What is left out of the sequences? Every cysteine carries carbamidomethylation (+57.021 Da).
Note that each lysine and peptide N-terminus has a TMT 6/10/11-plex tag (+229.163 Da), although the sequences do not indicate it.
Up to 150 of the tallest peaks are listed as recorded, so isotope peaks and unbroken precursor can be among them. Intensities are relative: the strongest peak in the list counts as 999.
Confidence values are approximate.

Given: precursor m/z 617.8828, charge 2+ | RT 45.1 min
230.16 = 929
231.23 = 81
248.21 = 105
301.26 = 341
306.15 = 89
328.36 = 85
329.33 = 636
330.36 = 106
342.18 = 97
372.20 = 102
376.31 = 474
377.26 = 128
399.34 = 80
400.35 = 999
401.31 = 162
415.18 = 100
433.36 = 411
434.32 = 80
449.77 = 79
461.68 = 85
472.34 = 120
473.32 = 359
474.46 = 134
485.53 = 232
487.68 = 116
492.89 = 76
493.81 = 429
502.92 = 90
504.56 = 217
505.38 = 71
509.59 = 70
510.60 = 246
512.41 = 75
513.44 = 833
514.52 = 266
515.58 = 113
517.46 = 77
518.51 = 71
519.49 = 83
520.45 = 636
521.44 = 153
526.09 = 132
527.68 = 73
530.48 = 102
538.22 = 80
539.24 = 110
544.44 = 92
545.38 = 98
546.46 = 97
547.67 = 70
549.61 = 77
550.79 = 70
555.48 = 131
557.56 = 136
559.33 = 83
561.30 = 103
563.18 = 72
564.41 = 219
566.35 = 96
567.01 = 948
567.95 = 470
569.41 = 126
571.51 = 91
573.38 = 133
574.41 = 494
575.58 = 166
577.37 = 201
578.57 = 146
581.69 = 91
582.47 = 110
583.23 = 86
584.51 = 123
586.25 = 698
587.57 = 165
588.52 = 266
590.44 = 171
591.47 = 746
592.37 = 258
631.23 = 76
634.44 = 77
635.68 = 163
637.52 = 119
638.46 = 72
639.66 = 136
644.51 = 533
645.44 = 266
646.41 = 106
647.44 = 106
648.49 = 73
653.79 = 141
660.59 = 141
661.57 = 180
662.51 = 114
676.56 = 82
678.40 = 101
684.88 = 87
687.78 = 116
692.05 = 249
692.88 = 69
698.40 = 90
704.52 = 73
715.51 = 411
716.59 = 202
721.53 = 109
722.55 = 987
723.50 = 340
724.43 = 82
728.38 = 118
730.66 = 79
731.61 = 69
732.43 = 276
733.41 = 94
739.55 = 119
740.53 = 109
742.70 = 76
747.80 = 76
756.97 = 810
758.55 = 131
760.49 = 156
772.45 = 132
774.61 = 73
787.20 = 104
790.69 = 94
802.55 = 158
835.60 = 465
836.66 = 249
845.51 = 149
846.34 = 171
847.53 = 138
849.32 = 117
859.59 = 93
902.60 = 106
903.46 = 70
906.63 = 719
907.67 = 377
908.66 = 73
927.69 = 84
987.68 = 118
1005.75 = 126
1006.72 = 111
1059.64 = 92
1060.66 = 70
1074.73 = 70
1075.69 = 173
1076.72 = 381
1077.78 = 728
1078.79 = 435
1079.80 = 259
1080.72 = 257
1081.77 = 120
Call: VAIMASGK
Confidence in the match: 0.99
Formula: C49[13C]8H101N11[15N]2O14S; Monoisotopic mass: 1233.7521 Da; Mass error: -0.8 ppm; Species: Pelagomonas calceolata
Fragment matches:
301.26: a1
329.33: b1
376.31: y1
377.26: y1 M+1
400.35: b2
401.31: b2 M+1
433.36: y2
434.32: y2 M+1
485.53: a3
513.44: b3
514.52: b3 M+1
520.45: y3
521.44: y3 M+1
591.47: y4
592.37: y4 M+1
644.51: b4
645.44: b4 M+1
704.52: y5-H2O
715.51: b5
716.59: b5 M+1
722.55: y5
723.50: y5 M+1
774.61: a6
802.55: b6
835.60: y6
836.66: y6 M+1
859.59: b7
906.63: y7
907.67: y7 M+1

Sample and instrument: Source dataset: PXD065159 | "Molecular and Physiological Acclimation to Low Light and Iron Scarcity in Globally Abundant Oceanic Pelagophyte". The analysed material came from Pelagomonas calceolata. The sample: strain: CCMP1756; material: cells; medium: Aquil synthetic seawater; mixed conditions: iron replete, deplete and resupply at high and low light, day and night, plus pooled reference; fraction: 9. The digestion used trypsin. Instrument: LTQ Orbitrap Velos; fragmentation: CID. Fragment masses are of low resolution, good to about 0.5 m/z.